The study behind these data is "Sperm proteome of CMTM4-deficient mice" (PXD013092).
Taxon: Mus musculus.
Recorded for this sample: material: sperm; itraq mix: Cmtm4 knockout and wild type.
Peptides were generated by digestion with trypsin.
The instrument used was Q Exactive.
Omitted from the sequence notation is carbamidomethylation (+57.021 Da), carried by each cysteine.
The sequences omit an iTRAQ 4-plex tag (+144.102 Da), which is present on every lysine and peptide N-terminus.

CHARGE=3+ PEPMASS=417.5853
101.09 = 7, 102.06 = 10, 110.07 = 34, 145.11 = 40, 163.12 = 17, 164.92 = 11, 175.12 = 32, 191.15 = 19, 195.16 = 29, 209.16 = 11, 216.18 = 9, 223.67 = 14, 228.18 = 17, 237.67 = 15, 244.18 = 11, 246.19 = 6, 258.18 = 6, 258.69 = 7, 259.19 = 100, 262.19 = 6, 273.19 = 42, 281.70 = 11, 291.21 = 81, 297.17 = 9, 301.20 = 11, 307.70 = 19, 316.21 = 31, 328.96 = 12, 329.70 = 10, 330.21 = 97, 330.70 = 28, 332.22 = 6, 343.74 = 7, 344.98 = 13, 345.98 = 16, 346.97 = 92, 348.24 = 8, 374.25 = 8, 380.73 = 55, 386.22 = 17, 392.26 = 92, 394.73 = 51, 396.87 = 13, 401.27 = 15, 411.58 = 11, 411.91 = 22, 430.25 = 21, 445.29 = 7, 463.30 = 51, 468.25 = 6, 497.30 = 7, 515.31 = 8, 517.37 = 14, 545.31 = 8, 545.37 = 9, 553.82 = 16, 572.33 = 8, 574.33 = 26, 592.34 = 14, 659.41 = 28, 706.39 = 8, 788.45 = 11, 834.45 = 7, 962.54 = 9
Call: KGANEATK
Chance of being right: 0.99
Modified residues: only the fixed ones
Elemental formula: C45[13C]9H95N14[15N]3O16
Calculated mass: 1249.7356 Da
Backbone bonds with an ion: 7 of 7
Observed mass: 1249.734 Da
Interpreted peaks: y1 at 291.21, y2 at 392.26, y3 at 463.30, y4 at 592.34, y5 at 706.39, y7 at 834.45, b1++ at 209.16, b2++ at 237.67, b3 at 545.37, b3++ at 273.19, b4 at 659.41, b4++ at 330.21, b5 at 788.45, b5++ at 394.73, b6++ at 430.25, y2-H2O at 374.25, y3-H2O at 445.29, y4-H2O at 574.33, b5-NH3++ at 386.22, a3 at 517.37, precursor-H2O+++ at 411.58, precursor-NH3+++ at 411.91, immonium E at 102.06, intact tag at 145.11